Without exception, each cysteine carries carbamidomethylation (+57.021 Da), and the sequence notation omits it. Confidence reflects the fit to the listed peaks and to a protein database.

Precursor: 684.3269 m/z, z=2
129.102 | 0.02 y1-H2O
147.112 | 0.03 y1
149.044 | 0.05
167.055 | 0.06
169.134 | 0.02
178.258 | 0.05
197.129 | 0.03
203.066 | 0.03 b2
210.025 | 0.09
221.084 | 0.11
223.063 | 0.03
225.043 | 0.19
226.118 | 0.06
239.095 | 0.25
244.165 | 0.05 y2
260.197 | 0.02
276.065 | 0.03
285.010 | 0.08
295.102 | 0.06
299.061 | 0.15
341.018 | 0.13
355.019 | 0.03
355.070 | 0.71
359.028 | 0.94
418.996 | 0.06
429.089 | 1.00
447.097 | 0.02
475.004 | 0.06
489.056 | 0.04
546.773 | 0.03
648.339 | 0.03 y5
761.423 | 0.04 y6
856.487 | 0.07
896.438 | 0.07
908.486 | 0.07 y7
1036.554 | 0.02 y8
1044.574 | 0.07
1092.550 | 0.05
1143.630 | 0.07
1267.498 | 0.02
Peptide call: SDEQFLQEFPK
Match confidence: 90%
Calculated mass: 1366.6405 Da
Cleavages seen: 7 of 10
From protein: Tripartite motif-containing 80 (Trim80, Q3V061)
Measured neutral mass: 1366.639 Da

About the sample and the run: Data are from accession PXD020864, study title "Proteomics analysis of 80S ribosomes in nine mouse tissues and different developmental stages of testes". organism=Mus musculus. Recorded for this sample: material: testis; time: adult; extract: 80S ribosome (monosome) proteins. Protein cleavage by trypsin. The measurements used Orbitrap Fusion Lumos as the mass spectrometer and HCD for fragmentation.